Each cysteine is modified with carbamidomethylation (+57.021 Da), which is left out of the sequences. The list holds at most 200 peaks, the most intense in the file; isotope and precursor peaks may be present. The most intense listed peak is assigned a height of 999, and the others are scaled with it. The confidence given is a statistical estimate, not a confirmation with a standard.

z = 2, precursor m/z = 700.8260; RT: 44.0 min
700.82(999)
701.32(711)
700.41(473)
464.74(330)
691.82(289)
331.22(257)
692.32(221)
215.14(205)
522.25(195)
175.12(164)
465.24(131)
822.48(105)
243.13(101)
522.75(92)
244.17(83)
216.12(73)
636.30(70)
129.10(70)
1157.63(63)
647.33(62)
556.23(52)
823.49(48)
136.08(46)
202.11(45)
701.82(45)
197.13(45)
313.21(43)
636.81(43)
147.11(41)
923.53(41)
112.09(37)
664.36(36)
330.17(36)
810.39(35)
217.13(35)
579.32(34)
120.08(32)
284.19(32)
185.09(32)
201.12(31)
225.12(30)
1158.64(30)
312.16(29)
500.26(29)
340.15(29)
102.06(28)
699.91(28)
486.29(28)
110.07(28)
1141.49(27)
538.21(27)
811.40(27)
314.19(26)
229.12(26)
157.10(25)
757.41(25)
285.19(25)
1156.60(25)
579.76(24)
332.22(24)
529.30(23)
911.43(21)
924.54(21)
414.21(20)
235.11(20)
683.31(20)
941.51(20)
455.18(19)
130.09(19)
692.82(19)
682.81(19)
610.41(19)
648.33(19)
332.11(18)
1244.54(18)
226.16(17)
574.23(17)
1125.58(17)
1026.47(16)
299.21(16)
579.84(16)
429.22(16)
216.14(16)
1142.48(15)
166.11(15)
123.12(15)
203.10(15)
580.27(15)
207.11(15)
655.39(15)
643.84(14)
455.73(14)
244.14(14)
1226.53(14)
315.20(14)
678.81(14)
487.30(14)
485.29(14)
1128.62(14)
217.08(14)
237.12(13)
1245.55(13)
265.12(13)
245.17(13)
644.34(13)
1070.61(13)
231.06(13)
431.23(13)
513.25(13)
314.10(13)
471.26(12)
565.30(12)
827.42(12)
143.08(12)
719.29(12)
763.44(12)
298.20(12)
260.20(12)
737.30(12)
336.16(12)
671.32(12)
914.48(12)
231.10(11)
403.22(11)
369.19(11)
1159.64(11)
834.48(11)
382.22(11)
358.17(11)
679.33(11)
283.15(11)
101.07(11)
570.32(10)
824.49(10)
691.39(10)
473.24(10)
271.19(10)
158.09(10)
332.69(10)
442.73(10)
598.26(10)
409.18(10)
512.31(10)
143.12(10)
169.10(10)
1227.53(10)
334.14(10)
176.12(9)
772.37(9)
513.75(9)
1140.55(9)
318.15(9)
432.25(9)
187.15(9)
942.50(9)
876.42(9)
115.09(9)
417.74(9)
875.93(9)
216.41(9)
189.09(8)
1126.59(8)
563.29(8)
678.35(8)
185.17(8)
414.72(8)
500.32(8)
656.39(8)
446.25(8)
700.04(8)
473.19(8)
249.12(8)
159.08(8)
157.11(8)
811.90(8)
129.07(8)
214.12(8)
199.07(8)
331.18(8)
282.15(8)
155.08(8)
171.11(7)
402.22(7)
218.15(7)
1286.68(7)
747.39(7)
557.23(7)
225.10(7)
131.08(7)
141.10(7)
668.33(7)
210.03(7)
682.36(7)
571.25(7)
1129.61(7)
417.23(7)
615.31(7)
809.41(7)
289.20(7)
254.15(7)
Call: ELDDTYFADRR, 99%
Mods: none; Elemental formula: C60H89N17O22; Mass error: +0.5 ppm; Cleavages seen: 9 of 10; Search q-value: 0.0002; Measured neutral mass: 1399.637 Da
Fragment ions:
m/z 175.12: y1 +R
m/z 331.22: y2 +R
m/z 446.25: y3 +D
m/z 827.42: y6 +YFA
m/z 414.21: y6²⁺
m/z 464.74: y7²⁺ +T
m/z 522.25: y8²⁺ +D
m/z 579.76: y9²⁺ +D
m/z 636.30: y10²⁺ +L
m/z 243.13: b2 +EL
m/z 358.17: b3 +D
m/z 473.19: b4 +D
m/z 574.23: b5 +T
m/z 737.30: b6 +Y
m/z 1226.53: b10
m/z 157.11: y1-H2O
m/z 158.09: y1-NH3
m/z 313.21: y2-H2O
m/z 314.19: y2-NH3
m/z 429.22: y3-NH3
m/z 500.26: y4-NH3
m/z 647.33: y5-NH3
m/z 809.41: y6-H2O
m/z 810.39: y6-NH3
m/z 911.43: y7-NH3
m/z 455.73: y7-H2O²⁺
m/z 1026.47: y8-NH3
m/z 513.25: y8-H2O²⁺
m/z 1141.49: y9-NH3
m/z 571.25: y9-NH3²⁺
m/z 225.12: b2-H2O
m/z 340.15: b3-H2O
m/z 455.18: b4-H2O
m/z 556.23: b5-H2O
m/z 719.29: b6-H2O
m/z 102.06: a1
m/z 215.14: a2
m/z 330.17: a3
m/z 691.82: prec-H2O²⁺
m/z 700.82: prec²⁺
m/z 189.09: internal DT-CO
m/z 199.07: internal DT-H2O
m/z 201.12: internal LD-CO
m/z 217.08: internal DT
m/z 229.12: internal LD
m/z 231.06: internal DD
m/z 237.12: internal TY-CO
m/z 265.12: internal TY
m/z 314.10: internal DDT-H2O
m/z 332.11: internal DDT
m/z 334.14: internal FAD
m/z 112.09: imm R-NH3
m/z 120.08: imm F
m/z 136.08: imm Y
m/z 176.12: y1 iso1
m/z 216.14: a2 iso1
m/z 244.14: b2 iso1
m/z 332.22: y2 iso1
m/z 414.72: y6²⁺ iso1
m/z 465.24: y7²⁺ iso1
m/z 513.75: y8-H2O²⁺ iso1
m/z 522.75: y8²⁺ iso1
m/z 557.23: b5-H2O iso1
m/z 580.27: y9²⁺ iso1
m/z 636.81: y10²⁺ iso1
m/z 648.33: y5-NH3 iso1
m/z 692.32: prec-H2O²⁺ iso1
m/z 692.82: prec-H2O²⁺ iso2
m/z 701.32: prec²⁺ iso1
m/z 701.82: prec²⁺ iso2
m/z 811.40: y6-NH3 iso1
m/z 1142.48: y9-NH3 iso1
m/z 1227.53: b10 iso1
Apparently also in the isolation window: LESFTPDRPLPK/2 at m/z 700.38, with y1 147.11, y2 244.17, y5 610.41, y7 822.48, y8 923.53, b10 1156.60, y10 1157.63, y11 1286.68

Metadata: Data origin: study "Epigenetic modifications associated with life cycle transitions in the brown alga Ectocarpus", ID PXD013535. The sample is from Ectocarpus siliculosus. The sample: strain: Ec32; material: histones from isolated nuclei; extract: acid-extracted histones, SDS-PAGE gel band, protease digest. Proteolysis was carried out with trypsin. Run on Q Exactive HF-X, fragmented with HCD.